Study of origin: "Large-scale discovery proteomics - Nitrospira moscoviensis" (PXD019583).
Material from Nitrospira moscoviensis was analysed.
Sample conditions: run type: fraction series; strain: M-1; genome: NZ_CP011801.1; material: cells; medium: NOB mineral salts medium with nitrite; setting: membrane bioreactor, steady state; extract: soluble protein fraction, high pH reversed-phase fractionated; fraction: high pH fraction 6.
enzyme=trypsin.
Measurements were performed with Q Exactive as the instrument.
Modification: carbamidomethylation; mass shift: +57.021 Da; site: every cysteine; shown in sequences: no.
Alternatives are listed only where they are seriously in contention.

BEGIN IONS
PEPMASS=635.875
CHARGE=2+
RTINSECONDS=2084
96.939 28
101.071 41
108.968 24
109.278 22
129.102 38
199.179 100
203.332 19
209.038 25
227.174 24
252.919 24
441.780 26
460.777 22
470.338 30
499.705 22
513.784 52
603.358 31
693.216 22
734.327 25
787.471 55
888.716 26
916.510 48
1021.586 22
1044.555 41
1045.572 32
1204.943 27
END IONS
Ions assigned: a2 = 199.179, y7 = 787.471, y9-18^2 = 513.784, y8 = 916.510, Imm-Q = 101.071, y1-18 = 129.102, y5 = 603.358, b2 = 227.174
Shortlist:
1) IIQEALSNVRK - 0.90
Formula: C55H99N17O17 | Monoisotopic mass: 1269.7405 Da | Bonds covered: 4 of 10 | From protein: Putative Histidine kinase with N-terminal NAD-binding region (NITMOv2_0123, A0A0K2G6J5) | Protein positions: 270-280 | Organism: Nitrospira moscoviensis | Residues the ladder does not order: A5-L6, S7-K11